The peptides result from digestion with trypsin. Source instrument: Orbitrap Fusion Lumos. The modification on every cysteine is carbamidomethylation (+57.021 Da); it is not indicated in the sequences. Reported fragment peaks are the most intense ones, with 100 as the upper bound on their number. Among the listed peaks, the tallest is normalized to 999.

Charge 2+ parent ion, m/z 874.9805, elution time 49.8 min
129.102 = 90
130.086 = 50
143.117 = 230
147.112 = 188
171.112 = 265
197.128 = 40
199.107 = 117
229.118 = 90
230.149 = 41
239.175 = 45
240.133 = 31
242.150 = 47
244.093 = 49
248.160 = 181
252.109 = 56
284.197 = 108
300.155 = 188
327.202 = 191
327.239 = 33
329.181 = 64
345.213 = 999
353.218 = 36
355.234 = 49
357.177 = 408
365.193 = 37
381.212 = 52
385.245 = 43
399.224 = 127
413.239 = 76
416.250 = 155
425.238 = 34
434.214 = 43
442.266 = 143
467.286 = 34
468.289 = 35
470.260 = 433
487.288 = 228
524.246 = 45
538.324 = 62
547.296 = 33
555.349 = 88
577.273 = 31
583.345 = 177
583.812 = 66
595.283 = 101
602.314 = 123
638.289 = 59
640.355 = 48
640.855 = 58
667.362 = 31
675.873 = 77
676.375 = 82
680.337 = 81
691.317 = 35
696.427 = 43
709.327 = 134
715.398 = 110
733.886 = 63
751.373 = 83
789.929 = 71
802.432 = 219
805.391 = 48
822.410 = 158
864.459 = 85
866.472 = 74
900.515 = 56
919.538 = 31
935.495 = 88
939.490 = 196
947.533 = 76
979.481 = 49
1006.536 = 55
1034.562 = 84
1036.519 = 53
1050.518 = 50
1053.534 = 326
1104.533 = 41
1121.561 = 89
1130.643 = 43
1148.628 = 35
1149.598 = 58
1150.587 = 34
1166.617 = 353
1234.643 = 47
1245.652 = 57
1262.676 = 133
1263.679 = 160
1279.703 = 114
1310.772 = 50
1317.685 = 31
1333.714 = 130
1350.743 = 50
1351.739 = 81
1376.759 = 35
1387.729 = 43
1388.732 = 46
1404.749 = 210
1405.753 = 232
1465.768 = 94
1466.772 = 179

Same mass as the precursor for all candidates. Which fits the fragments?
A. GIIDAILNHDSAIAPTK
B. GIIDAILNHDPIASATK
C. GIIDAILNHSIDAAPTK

GIIDAILNHSIDAAPTK, choice C. b and y ions that find a matching peak: 26 for A, 20 for B and 30 for C.

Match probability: 99%
Peak assignments:
  129.102 y1-H2O
  130.086 y1-NH3
  143.117 a2
  147.112 y1
  171.112 b2
  199.107 int(PT)
  229.118 int(ID)
  230.149 y2-H2O
  240.133 int(AAP)
  248.160 y2
  252.109 int(NH)
  284.197 b3
  300.155 int(IDA)
  327.202 y3-H2O
  345.213 y3
  365.193 int(LNH)
  381.212 b4-H2O
  399.224 b4
  413.239 int(IIDA)
  416.250 y4
  442.266 a5
  470.260 b5
  487.288 y5
  555.349 a6
  583.345 b6
  583.812 y11 2+
  602.314 y6
  640.355 y12 2+
  640.855 y12 2+ 13C
  667.362 b13 2+
  675.873 y13 2+
  676.375 y13 2+ 13C
  696.427 b7
  715.398 y7
  789.929 y15 2+
  802.432 y8
  866.472 p-NH3 2+
  919.538 a9
  939.490 y9
  947.533 b9
  1034.562 b10
  1053.534 y10
  1149.598 y11-NH3
  1166.617 y11
  1245.652 b12-NH3
  1262.676 b12
  1263.679 b12 13C
  1279.703 y12
  1333.714 b13
  1350.743 y13
  1351.739 y13 13C
  1376.759 a14
  1387.729 b14-NH3
  1388.732 b14-NH3 13C
  1404.749 b14
  1405.753 b14 13C
  1465.768 y14